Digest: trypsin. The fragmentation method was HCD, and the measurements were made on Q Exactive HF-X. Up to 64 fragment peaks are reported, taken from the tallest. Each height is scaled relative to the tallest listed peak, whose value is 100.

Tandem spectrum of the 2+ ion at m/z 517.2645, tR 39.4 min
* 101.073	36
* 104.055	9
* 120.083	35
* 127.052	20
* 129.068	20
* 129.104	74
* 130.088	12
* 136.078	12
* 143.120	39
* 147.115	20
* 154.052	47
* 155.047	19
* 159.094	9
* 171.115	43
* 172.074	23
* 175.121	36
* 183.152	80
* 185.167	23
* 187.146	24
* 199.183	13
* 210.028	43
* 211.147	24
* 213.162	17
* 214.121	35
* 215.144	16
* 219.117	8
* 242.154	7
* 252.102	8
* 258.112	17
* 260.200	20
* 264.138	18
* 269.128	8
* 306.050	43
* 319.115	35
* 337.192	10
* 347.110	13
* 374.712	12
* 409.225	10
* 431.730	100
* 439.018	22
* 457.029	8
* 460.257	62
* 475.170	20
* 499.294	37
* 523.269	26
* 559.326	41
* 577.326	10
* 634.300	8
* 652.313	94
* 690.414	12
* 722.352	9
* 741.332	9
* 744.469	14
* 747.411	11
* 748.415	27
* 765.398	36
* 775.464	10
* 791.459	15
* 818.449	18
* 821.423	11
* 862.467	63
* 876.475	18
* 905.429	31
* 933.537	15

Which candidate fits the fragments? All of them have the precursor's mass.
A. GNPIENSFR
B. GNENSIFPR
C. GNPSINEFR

Choice A, GNPIENSFR.

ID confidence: firm, 99%
Marked peaks:
- immonium F, 120.083
- b2-NH3, 155.047
- b2, 172.074
- y1, 175.121
- b3-NH3, 252.102
- b3, 269.128
- y3, 409.225
- y7(2+), 431.730
- y4, 523.269
- y5-H2O, 634.300
- y5, 652.313
- y6, 765.398
Probable co-eluting peptide: VAATLETTVK (2+), giving y1 147.115, b2 171.115, b3 242.154, y5 577.326, y6 690.414, y7 791.459, y9 933.537